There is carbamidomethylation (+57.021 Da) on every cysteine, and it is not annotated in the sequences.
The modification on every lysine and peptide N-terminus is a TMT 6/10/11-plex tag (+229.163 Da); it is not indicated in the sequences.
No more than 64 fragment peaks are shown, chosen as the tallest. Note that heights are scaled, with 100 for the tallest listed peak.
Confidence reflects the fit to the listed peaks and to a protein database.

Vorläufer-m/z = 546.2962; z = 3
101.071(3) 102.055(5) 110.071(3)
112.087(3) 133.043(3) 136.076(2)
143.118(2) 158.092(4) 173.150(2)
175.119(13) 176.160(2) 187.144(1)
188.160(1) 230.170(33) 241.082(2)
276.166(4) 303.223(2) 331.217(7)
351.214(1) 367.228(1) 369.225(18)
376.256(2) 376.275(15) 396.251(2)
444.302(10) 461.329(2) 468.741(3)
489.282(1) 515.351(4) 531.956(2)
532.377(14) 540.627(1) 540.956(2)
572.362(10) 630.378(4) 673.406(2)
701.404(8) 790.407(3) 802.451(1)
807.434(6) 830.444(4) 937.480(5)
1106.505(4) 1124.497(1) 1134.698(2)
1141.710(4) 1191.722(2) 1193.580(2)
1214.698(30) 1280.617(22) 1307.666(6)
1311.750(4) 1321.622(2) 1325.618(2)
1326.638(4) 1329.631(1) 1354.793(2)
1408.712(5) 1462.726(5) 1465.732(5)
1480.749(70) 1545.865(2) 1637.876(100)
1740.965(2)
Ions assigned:
* 376.275 = y1 +K
* 532.377 = y2 +R
* 807.434 = y4 +CD
* 468.741 = y5++ +E
* 1193.580 = y7 +QE
* 331.217 = b1 +T
* 444.302 = b2 +L
* 572.362 = b3 +Q
* 701.404 = b4 +E
* 830.444 = b5 +E
* 515.351 = y2-NH3
* 630.378 = y3-NH3
* 790.407 = y4-NH3
* 303.223 = a1
* 673.406 = a4
* 802.451 = a5
* 101.071 = immonium Q
* 102.055 = immonium E
* 112.087 = immonium R-NH3
* 133.043 = immonium C(cam)
* 230.170 = whole tag
Peptide matches: {"TLQEECDRK": "99%"}
Modified residues: only the fixed ones; Precursor mass error: +0.7 ppm; Backbone bonds with an ion: 7 of 8; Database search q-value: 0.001; Protein: Mediator of RNA polymerase II transcription subunit 22 (MED22, Q15528)

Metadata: The sample derives from Homo sapiens. Conditions of this sample: material: esophageal biopsy; multiplexed: Barrett's esophagus, paired adjacent normal and non-Barrett's control biopsies. The peptides come from proteins digested with trypsin. Acquisition instrument: Q Exactive HF-X. Multiply charged fragments may be listed at their singly charged m/z, since the data were charge-deconvoluted.